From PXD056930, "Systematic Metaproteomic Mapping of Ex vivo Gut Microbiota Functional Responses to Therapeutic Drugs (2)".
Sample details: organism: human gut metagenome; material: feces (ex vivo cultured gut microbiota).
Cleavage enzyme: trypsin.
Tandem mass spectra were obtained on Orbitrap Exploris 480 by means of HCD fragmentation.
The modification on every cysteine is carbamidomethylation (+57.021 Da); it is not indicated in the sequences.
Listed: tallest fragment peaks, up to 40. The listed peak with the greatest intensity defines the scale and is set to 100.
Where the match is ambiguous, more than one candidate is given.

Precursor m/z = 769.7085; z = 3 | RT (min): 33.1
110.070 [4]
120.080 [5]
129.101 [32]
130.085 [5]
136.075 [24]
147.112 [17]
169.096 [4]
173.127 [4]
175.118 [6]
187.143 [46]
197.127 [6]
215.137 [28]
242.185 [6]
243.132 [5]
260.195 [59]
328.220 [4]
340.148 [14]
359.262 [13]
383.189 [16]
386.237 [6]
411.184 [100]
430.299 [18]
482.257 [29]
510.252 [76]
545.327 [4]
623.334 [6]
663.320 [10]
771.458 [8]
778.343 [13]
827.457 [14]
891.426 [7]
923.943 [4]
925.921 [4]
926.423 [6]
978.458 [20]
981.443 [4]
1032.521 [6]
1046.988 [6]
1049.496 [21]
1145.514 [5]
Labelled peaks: 175.118: y1+ +R, 663.320: y5+, 778.343: y6+ +D, 891.426: y7+ +I, 978.458: y8+ +S, 1049.496: y9+ +A, 925.921: y17++, 1046.988: y19++ +LE, 215.137: b2+ +TI, 328.220: b3+ +L, 1145.514: b11+, 981.443: y18-H2O++, 197.127: b2-H2O+, 187.143: a2+, 926.423: y17++ iso1
Candidate sequences:
#1 TILEGCGGKDNIASIDNCITR (very strong, 99%)
Modifications: only the fixed ones
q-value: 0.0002
Order not fixed by the main ion series: T1-I2, G5-N11, N17-T20